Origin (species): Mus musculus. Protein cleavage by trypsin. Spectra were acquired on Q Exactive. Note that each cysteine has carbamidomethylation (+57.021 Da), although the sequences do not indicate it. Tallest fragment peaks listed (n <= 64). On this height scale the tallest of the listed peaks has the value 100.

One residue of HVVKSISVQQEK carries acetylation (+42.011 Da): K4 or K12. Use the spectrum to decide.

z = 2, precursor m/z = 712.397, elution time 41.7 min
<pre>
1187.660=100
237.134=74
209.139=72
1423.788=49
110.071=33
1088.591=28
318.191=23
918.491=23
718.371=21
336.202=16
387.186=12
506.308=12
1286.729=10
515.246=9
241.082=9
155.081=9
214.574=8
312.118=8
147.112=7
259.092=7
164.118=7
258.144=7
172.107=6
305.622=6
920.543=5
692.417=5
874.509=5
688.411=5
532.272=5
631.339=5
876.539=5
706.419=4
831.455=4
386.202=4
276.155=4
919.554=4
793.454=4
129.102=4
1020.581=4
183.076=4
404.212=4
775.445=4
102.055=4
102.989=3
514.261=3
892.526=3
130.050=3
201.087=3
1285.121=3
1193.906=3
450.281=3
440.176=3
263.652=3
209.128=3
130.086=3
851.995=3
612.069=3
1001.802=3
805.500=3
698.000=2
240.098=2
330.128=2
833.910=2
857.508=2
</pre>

The modified site is K4, giving HVVK(ac)SISVQQEK. The evidence from b4+ at 506.308, y6+ at 718.371 and y8+ at 918.491 fits K4 and not K12.

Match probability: 0.99
Annotation:
- 102.06: imm E
- 110.07: imm H
- 129.10: y1-H2O+
- 130.09: y1-NH3+
- 147.11: y1+
- 209.14: a2+
- 237.13: b2+
- 258.14: y2-H2O+
- 276.16: y2+
- 318.19: b3-H2O+
- 336.20: b3+
- 386.20: y3-H2O+
- 387.19: y3-NH3+
- 404.21: y3+
- 506.31: b4+
- 514.26: y4-H2O+
- 515.25: y4-NH3+
- 532.27: y4+
- 631.34: y5+
- 688.41: b6-H2O+
- 706.42: b6+
- 718.37: y6+
- 775.45: b7-H2O+
- 793.45: b7+
- 831.46: y7+
- 874.51: b8-H2O+
- 892.53: b8+
- 918.49: y8+
- 1020.58: b9+
- 1088.59: y9+
- 1187.66: y10+
- 1286.73: y11+
- 1423.79: prec+